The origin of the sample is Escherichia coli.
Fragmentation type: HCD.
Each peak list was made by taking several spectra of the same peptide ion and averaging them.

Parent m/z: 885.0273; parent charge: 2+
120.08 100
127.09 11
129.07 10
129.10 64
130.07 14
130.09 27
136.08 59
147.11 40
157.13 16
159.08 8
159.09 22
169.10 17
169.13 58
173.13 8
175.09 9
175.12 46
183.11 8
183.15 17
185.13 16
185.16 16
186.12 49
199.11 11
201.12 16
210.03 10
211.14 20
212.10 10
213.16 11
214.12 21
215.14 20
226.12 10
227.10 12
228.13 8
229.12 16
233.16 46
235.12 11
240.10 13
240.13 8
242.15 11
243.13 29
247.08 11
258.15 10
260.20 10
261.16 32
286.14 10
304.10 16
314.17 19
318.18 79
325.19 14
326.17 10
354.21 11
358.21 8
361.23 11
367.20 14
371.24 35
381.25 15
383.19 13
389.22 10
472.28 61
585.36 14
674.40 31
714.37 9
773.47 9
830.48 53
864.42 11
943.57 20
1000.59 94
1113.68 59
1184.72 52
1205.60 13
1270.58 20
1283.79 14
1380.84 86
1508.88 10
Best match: LFGAPVALGLGVGFVPVR
Confidence in the match: 99%
Competing matches: none found
Matched intensity: 53%
Cleavages seen: 13 of 17
Fragment assignments: 175.12 -> y1 | 371.24 -> y3 | 674.40 -> y6 | 773.47 -> y7 | 830.48 -> y8 | 943.57 -> y9 | 1000.59 -> y10 | 1113.68 -> y11 | 1184.72 -> y12 | 1283.79 -> y13 | 1380.84 -> y14 | 1508.88 -> y16 | 261.16 -> b2 | 318.18 -> b3 | 389.22 -> b4 | 354.21 -> y3-NH3 | 233.16 -> a2 | 361.23 -> a4 | 129.07 -> int(GA) | 157.13 -> int(AL-CO) | 169.10 -> int(AP) | 185.13 -> int(AL) | 214.12 -> int(GVG) | 226.12 -> int(GAP) | 228.13 -> int(GLG) | 242.15 -> int(ALG) | 325.19 -> int(GAPV) | 381.25 -> int(PVAL) | 120.08 -> imm(F)